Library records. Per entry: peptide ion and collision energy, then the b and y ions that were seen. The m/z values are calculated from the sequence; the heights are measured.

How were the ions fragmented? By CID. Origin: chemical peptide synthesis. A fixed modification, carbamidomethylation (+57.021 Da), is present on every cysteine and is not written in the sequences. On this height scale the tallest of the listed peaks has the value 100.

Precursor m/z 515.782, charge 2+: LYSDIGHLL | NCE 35
245.186	2	y2
277.155	32	b2
364.187	6	b3
377.708	1	y7 2+
382.245	2	y3
439.266	17	y4
450.235	11	b8 2+
459.240	4	y8 2+
479.214	7	b4
552.350	9	y5
592.298	9	b5
649.319	1	b6
667.377	9	y6
754.409	100	y7
786.378	2	b7
899.462	5	b8
917.473	5	y8

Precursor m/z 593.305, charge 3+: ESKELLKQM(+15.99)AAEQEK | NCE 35
404.214	2	y3
475.716	3	y8 2+
533.257	3	y4
539.763	10	y9 2+
587.304	100	b5
596.306	3	y10 2+
604.294	3	y5
652.848	13	y11 2+
675.331	6	y6
717.369	14	y12 2+
781.416	2	y13 2+
816.401	3	b14 2+
822.366	3	y7
950.425	1	y8

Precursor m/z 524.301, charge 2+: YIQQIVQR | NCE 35
175.119	10	y1
277.155	30	b2
303.178	35	y2
386.227	52	y6 2+
402.246	61	y3
405.213	24	b3
442.769	9	y7 2+
515.330	35	y4
533.272	7	b4
643.389	56	y5
646.356	27	b5
745.424	16	b6
771.447	100	y6
873.483	13	b7
884.531	2	y7

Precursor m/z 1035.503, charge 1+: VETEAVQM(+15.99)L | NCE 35
330.166	1	b3
407.196	71	y3
506.264	18	y4
530.246	18	b5
577.301	27	y5
629.314	32	b6
706.344	9	y6
757.373	66	b7
807.392	36	y7
904.408	100	b8
936.434	2	y8

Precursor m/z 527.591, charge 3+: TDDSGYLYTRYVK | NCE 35
217.082	8	b2
332.109	2	b3
415.232	2	y6 2+
419.141	1	b4
471.774	2	y7 2+
553.306	1	y8 2+
581.816	9	y9 2+
625.332	9	y10 2+
682.846	100	y11 2+
740.359	17	y12 2+

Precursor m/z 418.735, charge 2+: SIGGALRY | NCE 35
182.081	3	y1
201.123	33	b2
258.145	2	b3
315.166	1	b4
318.677	2	y6 2+
328.198	2	b7 2+
338.182	3	y2
375.219	4	y7 2+
386.203	5	b5
451.266	7	y3
522.303	2	y4
579.325	4	y5
636.346	100	y6
655.389	8	b7

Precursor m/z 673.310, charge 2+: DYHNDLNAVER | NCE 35
304.162	4	y2
403.230	4	y3
416.156	13	b3
472.199	2	b8 2+
474.267	7	y4
530.199	7	b4
534.265	100	y9 2+
588.310	14	y5
615.797	50	y10 2+
645.226	16	b5
701.394	16	y6
758.310	7	b6
816.421	19	y7
872.353	4	b7
930.464	51	y8
943.390	5	b8
1042.459	6	b9
1067.523	3	y9
1171.501	5	b10

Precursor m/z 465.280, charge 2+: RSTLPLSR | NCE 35
175.119	88	y1
244.140	12	b2
262.151	69	y2
278.166	6	b5 2+
334.708	6	b6 2+
345.188	12	b3
378.224	6	b7 2+
458.272	88	b4
472.288	44	y4
585.372	19	y5
668.409	100	b6
686.420	44	y6
755.441	88	b7
773.452	94	y7